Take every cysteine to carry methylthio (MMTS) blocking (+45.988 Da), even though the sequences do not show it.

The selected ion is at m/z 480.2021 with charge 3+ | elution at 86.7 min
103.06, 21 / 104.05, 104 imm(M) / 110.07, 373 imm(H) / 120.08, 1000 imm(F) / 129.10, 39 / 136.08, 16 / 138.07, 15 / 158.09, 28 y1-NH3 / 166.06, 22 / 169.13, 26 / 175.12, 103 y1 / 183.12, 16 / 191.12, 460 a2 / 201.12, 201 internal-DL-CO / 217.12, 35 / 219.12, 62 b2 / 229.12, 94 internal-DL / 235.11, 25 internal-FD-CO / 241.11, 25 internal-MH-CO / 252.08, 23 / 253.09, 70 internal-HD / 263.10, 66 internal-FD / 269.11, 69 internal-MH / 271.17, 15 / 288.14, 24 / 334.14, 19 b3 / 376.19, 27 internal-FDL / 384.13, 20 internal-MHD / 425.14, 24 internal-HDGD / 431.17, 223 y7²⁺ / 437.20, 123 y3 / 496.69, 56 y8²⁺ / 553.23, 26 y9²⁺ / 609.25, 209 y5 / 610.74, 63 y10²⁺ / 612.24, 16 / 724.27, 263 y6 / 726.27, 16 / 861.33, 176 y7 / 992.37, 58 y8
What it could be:
* AFDLMHDGDCLR, confident
Modified residues: only the fixed ones
Formula: C59H91N17O19S3
Calculated mass: 1437.5839 Da
Explained intensity: 93%
Cleavages seen: 8 of 11
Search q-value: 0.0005
Order taken from the database: A1-F2, G8-D9, C10-L11

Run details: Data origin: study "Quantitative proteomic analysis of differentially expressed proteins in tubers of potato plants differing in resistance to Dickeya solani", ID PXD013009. The sample analysed here came from Solanum tuberosum. Conditions of this sample: material: tuber tissue. Proteins were subjected to digestion with trypsin. The spectra were recorded on Q Exactive.